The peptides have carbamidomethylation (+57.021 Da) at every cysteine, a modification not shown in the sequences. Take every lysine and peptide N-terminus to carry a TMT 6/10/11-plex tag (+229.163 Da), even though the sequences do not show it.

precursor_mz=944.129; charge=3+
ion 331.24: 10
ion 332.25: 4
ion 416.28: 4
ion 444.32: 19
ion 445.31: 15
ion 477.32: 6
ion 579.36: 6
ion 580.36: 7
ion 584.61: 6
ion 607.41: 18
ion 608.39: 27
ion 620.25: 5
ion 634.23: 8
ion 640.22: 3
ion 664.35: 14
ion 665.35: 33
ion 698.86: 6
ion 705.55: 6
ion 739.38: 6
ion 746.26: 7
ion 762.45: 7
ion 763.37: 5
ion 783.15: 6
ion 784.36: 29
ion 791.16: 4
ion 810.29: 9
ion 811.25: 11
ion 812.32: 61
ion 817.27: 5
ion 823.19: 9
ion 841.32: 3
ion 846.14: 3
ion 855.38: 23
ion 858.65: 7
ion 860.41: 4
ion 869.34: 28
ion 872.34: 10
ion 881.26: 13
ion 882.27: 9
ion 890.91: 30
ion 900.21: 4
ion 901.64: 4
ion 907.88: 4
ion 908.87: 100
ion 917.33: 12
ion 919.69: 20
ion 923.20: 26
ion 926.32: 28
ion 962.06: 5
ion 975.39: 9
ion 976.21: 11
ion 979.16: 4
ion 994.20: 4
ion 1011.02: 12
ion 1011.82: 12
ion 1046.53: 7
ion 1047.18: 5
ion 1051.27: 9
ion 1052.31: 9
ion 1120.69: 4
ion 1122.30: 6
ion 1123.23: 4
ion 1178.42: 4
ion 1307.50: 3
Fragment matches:
m/z 477.32: y2 +TK
m/z 739.38: y4 +M[+15.9949]D
m/z 810.29: y5 +A
m/z 783.15: y13²⁺
m/z 762.45: b10²⁺
m/z 855.38: b12²⁺ +GQ
m/z 890.91: b13²⁺ +A
m/z 975.39: b15²⁺ +GL
m/z 1011.02: b16²⁺ +A
m/z 1046.53: b17²⁺ +A
m/z 881.26: y6 or b13-H2O²⁺
Plausible peptides:
1. CFFHQM[+15.9949]AVEQGQAGLAAM[+15.9949]DTK (very high, 99%)
Chemical formula: C116[13C]8H194N30[15N]2O37S3
Intensity explained: 16%
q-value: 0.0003
Source protein: Proline dehydrogenase 1, mitochondrial (PRODH, O43272)
Protein positions: 256-276

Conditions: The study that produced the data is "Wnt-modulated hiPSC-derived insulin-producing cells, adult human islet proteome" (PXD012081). The sample derives from Homo sapiens. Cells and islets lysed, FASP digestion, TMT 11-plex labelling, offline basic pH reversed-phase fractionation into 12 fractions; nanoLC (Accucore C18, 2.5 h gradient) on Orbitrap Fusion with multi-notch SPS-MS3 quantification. Experimental condition: run type: fraction series; material: hiPSC-derived pancreatic endocrine cells and adult pancreatic islets (mixed in TMT pool); extract: basic pH reversed-phase peptide fraction. The proteins had been digested by trypsin. Which instrument and fragmentation? Orbitrap Fusion and CID. Low-resolution MS/MS; allow 0.5 m/z on fragment masses.